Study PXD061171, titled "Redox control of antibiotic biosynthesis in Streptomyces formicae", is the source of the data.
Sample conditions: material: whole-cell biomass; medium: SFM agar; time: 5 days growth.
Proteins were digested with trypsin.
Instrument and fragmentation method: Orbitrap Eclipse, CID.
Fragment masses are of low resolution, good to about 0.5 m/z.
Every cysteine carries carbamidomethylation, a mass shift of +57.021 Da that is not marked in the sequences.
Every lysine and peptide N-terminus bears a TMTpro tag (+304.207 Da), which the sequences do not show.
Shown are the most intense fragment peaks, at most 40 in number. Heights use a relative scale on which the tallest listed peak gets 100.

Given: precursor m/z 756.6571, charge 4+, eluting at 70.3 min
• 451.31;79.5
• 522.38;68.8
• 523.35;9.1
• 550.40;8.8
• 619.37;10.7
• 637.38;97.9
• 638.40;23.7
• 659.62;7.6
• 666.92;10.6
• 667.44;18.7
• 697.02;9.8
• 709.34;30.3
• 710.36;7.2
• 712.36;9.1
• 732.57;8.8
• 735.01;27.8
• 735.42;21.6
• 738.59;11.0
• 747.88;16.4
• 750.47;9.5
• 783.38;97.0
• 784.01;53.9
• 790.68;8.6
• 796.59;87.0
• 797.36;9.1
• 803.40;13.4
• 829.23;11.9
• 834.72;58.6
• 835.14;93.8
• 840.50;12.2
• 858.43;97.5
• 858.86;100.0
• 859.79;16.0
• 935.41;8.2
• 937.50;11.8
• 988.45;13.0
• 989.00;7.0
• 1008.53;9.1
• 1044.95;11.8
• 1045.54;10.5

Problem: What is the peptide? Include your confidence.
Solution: {"HADVLPEGHYAAPPTDLNALDAK": "99%"}

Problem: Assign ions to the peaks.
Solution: y1 +K at 451.31, y2 +A at 522.38, y3 +D at 637.38, y4 +L at 750.47, y6 +NA at 935.41, b5 at 840.50, b6 +P at 937.50, b10 2+ at 712.36, b11 2+ +A at 747.88, b12 2+ +A at 783.38, b16 2+ at 988.45, b16 3+ at 659.62, b17 2+ +L at 1044.95, b20 3+ +NAL at 796.59, b21 3+ +D at 835.14, b22 3+ +A at 858.43, y3-H2O at 619.37, y2 13C at 523.35, y3 13C at 638.40